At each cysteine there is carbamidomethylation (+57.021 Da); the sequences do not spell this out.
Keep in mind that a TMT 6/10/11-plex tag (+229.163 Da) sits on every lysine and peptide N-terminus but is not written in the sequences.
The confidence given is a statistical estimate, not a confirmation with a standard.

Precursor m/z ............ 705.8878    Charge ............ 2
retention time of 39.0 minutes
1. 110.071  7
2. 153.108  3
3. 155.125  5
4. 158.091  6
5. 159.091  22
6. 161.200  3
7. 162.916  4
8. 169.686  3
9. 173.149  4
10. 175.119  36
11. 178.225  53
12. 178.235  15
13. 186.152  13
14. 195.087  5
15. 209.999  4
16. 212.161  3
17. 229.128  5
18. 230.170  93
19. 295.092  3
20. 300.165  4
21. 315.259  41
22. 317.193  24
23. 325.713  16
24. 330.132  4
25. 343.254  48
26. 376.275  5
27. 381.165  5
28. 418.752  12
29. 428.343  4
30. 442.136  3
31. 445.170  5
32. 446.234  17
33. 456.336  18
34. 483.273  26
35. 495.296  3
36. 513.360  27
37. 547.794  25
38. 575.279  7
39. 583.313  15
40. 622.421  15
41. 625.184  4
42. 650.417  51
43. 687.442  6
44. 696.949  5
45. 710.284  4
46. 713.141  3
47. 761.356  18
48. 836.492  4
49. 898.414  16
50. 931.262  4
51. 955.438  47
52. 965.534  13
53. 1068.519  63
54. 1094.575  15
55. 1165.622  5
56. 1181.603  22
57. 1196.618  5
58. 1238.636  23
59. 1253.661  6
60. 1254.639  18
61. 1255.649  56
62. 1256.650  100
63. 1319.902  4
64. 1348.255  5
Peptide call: LLGHWEEAAR (99%)
Mods: only the fixed ones
Formula: C61[13C]4H100N17[15N]O17
Backbone bonds with an ion: 9 of 9
Taxon: Rattus norvegicus
Measured neutral mass: 1409.761 Da
Peaks accounted for: 110.071 is imm(H); 158.091 is y1-NH3; 159.091 is imm(W); 175.119 is y1; 195.087 is int. GH; 229.128 is y2-NH3; 230.170 is tag ion; 300.165 is y3-NH3; 315.259 is a1; 317.193 is y3; 330.132 is int. EEA; 343.254 is b1; 381.165 is int. GHW; 418.752 is b5++; 428.343 is a2; 445.170 is int. WEE; 446.234 is y4; 456.336 is b2; 483.273 is b6++; 513.360 is b3; 547.794 is b7++; 575.279 is y5; 583.313 is b8++; 622.421 is a4; 650.417 is b4; 761.356 is y6; 836.492 is b5; 898.414 is y7; 955.438 is y8; 965.534 is b6; 1068.519 is y9; 1094.575 is b7; 1165.622 is b8

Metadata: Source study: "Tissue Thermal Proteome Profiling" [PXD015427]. The analysed material came from Rattus norvegicus. Thermal proteome profiling is applied to tissues from animals dosed with the histone deacetylase inhibitor panobinostat, and to whole blood, to map proteome-wide thermal stability and organ-specific target and off-target engagement. Samples heated across a temperature range are multiplexed with TMT10 labels, so each run holds several temperature points. Digestion: trypsin. Spectra were acquired by HCD fragmentation; the instrument was Q Exactive.